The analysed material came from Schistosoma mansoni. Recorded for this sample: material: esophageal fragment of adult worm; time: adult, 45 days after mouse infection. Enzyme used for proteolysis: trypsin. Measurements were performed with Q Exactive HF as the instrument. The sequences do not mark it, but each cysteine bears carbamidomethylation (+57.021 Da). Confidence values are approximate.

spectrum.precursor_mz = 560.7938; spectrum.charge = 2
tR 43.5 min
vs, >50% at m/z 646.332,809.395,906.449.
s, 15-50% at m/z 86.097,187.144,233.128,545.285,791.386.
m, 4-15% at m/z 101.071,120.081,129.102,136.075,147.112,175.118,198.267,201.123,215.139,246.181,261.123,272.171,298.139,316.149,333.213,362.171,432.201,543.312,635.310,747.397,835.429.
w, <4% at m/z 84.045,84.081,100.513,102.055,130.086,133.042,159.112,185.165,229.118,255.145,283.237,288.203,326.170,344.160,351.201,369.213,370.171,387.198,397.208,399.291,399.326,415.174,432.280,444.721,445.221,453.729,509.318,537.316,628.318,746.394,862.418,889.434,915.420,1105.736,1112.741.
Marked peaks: {"86.097": "L/I immonium", "133.042": "C(cam) immonium", "136.075": "Y immonium", "175.118": "y1", "187.144": "a2", "215.139": "b2", "233.128": "internal-PY-CO", "255.145": "y2-NH3", "261.123": "internal-PY", "272.171": "y2", "344.160": "internal-PYT-H2O", "362.171": "internal-PYT", "415.174": "y3-NH3", "432.201": "y3", "444.721": "y7-H2O²⁺", "453.729": "y7²⁺", "545.285": "y4", "628.318": "y5-H2O", "646.332": "y5", "791.386": "y6-H2O", "809.395": "y6", "906.449": "y7"}
ID: TIPYTICPR (confidence 0.99)
PTMs: only the fixed ones
Elemental formula: C50H81N13O14S
Error: -1.4 ppm
Cleavages seen: 7 of 8
Taxon: Schistosoma mansoni
Observed mass: 1119.573 Da
Stretches of unproven order: T1-I2